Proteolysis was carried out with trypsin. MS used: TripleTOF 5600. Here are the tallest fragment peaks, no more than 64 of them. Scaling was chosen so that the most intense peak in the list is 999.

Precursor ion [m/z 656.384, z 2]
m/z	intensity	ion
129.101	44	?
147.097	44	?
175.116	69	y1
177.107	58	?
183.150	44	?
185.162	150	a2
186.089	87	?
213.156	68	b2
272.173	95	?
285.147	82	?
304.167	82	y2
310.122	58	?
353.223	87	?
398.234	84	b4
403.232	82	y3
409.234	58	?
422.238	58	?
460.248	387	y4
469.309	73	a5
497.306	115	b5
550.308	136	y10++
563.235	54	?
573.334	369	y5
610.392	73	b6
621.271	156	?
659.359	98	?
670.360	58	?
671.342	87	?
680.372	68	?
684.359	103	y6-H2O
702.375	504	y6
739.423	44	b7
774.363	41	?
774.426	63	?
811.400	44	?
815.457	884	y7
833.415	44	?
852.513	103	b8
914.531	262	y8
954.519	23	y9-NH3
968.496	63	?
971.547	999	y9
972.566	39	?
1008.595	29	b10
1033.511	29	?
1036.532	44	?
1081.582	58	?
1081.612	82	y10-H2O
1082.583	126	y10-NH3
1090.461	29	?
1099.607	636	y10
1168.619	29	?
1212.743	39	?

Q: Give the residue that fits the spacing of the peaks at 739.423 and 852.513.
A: It works out to 113.090, which fits leucine or isoleucine (L/I) (residue mass 113.084).

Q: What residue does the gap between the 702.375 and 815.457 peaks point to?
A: They sit 113.082 apart, and that matches leucine or isoleucine (L/I) (residue mass 113.084).

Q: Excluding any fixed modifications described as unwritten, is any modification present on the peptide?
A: No, none.

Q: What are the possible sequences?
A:
1. VLQGVLELGVER - near certain, 99%

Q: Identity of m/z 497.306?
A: The m/z 497.306 peak is b5, meaning the first 5 residues (VLQGV), charge 1+.

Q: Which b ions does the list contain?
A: b2, b4, b5, b6, b7, b8 and b10.